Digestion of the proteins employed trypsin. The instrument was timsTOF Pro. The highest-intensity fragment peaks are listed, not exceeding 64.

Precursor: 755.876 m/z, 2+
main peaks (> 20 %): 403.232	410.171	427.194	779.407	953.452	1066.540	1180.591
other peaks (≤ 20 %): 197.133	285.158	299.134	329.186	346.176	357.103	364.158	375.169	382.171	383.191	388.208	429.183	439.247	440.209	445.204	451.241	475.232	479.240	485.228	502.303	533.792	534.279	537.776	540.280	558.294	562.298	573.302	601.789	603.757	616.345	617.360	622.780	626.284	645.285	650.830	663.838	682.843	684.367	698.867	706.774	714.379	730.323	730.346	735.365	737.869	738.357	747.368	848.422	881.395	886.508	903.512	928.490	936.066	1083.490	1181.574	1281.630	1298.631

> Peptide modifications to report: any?
Yes, it bears propionamide on C7.

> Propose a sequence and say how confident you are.
GATTNIC(pam)YNVLDR
Chance of being right: 99%

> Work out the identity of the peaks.
y7 953.452
y3 403.232
b5-H2O 427.194
y6 779.407
y8 1066.540
y9 1180.591
y5 616.345
int(TNI) 329.186
y4 502.303
y11-H2O^2 682.843
p-NH3^2 747.368
b5 445.204
y10 1281.630
b6-H2O 540.280
b6 558.294

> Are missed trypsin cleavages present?
There are none.

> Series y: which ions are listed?
y3, y4, y5, y6, y7, y8, y9 and y10.

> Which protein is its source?
Acetyl-coenzyme A synthetase, cytoplasmic (ACSS2, Q9NR19), residues 98 to 110.

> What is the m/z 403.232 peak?
Ion y3 is the peak at m/z 403.232: the last 3 residues (LDR), charge 1+.